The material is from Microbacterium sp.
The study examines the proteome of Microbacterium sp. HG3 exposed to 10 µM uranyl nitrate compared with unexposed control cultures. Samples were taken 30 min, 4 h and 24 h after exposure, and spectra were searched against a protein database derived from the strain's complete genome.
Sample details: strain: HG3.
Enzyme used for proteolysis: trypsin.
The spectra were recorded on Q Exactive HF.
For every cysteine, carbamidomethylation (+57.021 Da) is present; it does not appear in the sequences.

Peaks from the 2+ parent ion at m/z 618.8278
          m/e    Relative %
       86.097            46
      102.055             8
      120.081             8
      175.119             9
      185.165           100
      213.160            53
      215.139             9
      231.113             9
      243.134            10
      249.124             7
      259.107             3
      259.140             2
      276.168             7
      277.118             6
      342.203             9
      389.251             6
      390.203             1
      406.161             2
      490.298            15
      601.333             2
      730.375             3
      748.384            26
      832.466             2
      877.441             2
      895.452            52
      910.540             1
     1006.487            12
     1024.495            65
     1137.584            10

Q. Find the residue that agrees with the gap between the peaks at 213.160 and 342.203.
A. The residue matching the gap of 129.043 is glutamate (E), residue mass 129.043.

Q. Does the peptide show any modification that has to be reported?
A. No modification to report.

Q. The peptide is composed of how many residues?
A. Its length is 10 residues.

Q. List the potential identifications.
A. VLEFEETLTR - 0.99

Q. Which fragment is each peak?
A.
- immonium L/I, 86.097
- immonium E, 102.055
- immonium F, 120.081
- y1, 175.119
- a2, 185.165
- b2, 213.160
- internal TL, 215.139
- internal LE, 243.134
- internal EF-28, 249.124
- internal EF-18, 259.107
- y2-17, 259.140
- y2, 276.168
- internal EF, 277.118
- b3, 342.203
- y3, 389.251
- internal LEF, 390.203
- internal EFE, 406.161
- y4, 490.298
- y5-18, 601.333
- y6-18, 730.375
- y6, 748.384
- y7-18, 877.441
- y7, 895.452
- y8-18, 1006.487
- y8, 1024.495
- y9, 1137.584

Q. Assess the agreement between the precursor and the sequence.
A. m/z calculated: 618.8272. Resulting error: +1.0 ppm.

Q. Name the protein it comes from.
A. Cell division initiation protein (MLI01_26730, A0A4Y4B7L8, Microbacterium maritypicum), residues 278 to 287; number of other genes with the same peptide: 3.

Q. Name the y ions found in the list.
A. y1, y2, y3, y4, y6, y7, y8 and y9.